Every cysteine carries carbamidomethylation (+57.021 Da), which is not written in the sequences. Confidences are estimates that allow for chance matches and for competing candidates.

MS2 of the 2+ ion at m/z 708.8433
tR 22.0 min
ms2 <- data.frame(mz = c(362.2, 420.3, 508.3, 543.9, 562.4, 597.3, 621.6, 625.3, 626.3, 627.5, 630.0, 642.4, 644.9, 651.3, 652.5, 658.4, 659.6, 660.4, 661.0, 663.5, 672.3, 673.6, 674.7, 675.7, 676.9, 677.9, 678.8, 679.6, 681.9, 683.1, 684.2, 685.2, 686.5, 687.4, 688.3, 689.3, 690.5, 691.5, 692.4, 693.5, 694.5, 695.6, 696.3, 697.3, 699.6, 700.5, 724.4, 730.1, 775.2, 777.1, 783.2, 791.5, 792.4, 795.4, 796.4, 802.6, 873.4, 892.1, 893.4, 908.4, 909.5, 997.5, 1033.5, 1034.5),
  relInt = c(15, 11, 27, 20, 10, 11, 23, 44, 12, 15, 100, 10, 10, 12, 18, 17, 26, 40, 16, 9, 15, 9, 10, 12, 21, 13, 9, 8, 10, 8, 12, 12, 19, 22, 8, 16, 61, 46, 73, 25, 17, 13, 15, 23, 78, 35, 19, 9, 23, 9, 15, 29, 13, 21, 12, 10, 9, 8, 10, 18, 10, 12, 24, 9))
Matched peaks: 420.3 [y4], 687.4 [y7 +PAV], 802.6 [y8 +D], 873.4 [y9 +A], 1033.5 [y10 +C], 630.0 [y13^2 +PGA], 997.5 [b11], 597.3 [b7-H2O], 699.6 [precursor-H2O^2], 688.3 [y7+i], 1034.5 [y10+i]
Ranked matches:
#1 TGPGACADPAVSVSK | very high, 99%
Formula: C58H97N17O22S | Monoisotopic mass: 1415.6715 Da | Error: +0.4 ppm | Matched intensity: 23% | Backbone bonds with an ion: 6 of 14 | From protein: Deoxyuridine 5'-triphosphate nucleotidohydrolase (Dut, P70583) | Position in protein: 43-57 | Residues whose order the peaks leave open: T1-G2, P3-A5, P9-V11, S12-K15

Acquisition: The specimen is from Rattus norvegicus. Conditions of this sample: material: neonatal rat cardiomyocytes, membrane protein fraction. Proteins were digested with trypsin. MS used: Orbitrap Fusion Lumos. Fragment tolerance: 0.5 m/z.